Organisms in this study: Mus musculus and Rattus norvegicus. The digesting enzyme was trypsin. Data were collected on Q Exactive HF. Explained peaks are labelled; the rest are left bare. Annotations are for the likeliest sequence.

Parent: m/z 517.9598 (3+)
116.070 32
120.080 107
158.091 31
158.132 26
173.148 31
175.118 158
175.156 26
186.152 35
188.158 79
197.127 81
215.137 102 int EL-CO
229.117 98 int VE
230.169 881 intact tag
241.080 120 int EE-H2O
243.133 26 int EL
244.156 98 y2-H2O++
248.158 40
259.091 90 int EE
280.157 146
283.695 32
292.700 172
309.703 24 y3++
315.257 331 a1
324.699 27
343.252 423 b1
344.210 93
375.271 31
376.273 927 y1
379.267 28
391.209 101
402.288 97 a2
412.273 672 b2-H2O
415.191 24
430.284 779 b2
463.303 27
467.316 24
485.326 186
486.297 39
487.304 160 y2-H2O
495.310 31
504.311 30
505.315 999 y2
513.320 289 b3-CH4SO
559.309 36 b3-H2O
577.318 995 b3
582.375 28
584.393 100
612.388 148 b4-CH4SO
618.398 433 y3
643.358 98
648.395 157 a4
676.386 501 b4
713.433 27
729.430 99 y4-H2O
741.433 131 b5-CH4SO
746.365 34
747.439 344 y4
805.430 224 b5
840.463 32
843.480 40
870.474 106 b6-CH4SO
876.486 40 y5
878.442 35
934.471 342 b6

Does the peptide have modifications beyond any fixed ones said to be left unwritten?
Yes. On the peptide: a TMT 6/10/11-plex tag on the N-terminus, oxidation on M3 and a TMT 6/10/11-plex tag on K9.

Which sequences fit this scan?
- (+229.16)-ISM(+15.99)VEELEK(+229.16) [99%]

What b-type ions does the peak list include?
b1, b2, b3, b4, b5 and b6.